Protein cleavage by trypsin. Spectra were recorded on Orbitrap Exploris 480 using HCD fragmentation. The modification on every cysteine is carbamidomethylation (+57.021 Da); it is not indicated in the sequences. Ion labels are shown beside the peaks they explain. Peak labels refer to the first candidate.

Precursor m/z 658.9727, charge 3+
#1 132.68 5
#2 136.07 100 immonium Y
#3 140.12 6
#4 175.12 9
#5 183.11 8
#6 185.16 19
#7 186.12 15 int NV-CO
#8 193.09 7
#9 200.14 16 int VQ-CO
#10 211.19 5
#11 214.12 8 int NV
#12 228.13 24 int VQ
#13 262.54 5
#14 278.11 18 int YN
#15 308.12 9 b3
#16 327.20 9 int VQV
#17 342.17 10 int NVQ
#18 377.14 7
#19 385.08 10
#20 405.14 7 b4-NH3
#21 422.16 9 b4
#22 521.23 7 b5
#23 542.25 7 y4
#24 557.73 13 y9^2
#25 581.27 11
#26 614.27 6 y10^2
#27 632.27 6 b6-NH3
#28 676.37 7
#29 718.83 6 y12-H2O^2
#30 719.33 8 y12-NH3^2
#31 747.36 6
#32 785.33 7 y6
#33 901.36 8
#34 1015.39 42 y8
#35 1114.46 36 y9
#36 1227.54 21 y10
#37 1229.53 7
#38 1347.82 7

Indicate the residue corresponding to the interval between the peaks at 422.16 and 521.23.
The gap equals 99.07 and corresponds to valine (V), which has a residue mass of 99.07.

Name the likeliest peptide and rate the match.
SGYNVQVIVDDNEHEEK (confident, 99%)

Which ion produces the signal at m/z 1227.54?
m/z 1227.54 is due to y10, that is, the last 10 residues (IVDDNEHEEK), charge 1+.